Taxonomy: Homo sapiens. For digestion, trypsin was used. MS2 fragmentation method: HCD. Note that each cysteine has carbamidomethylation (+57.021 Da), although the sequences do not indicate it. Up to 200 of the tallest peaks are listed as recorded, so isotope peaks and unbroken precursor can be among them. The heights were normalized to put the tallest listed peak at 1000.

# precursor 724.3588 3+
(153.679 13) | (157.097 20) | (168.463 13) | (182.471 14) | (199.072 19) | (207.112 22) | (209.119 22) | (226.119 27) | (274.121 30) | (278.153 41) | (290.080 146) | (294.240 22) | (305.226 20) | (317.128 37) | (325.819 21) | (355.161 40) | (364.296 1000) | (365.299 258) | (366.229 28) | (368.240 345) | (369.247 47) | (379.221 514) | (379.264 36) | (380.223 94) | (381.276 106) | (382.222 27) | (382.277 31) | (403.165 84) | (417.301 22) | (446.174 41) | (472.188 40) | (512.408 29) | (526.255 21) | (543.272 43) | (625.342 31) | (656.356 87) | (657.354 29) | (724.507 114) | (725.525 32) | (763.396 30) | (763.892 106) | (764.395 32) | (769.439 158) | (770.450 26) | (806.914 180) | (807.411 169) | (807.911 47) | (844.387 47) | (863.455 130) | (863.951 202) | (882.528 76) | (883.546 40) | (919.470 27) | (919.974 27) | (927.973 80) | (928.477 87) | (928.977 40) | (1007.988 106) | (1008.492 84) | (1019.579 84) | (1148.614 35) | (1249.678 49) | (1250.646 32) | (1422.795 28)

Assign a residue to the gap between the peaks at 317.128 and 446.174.
Observed difference: 129.046. Matching residue: glutamate (E). Residue mass: 129.043.

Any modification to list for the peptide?
Yes, namely carbamylation on the N-terminus.

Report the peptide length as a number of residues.
Length: 17 residues.

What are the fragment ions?
- b1, 157.097
- y2, 278.153
- b2, 317.128
- int. CEL, 403.165
- b3, 446.174
- y4, 543.272
- y10++, 625.342
- y5, 656.356
- y5 13C, 657.354
- y12++, 763.396
- y6, 769.439
- y13++, 806.914
- y13++ 13C, 807.411
- y13++ 13C2, 807.911
- y14++, 863.455
- y14++ 13C, 863.951
- y7, 882.528
- y15-NH3++, 919.470
- y15-NH3++ 13C, 919.974
- y15++, 927.973
- y15++ 13C, 928.477
- y15++ 13C2, 928.977
- y16++, 1007.988
- y16++ 13C, 1008.492
- y8, 1019.579
- y9, 1148.614
- y10, 1249.678

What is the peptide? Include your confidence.
  [+43.0058]-ICELSFETEHILLQHMK: 0.99

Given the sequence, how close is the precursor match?
By calculation the m/z is 724.3590, which means an error of -0.2 ppm.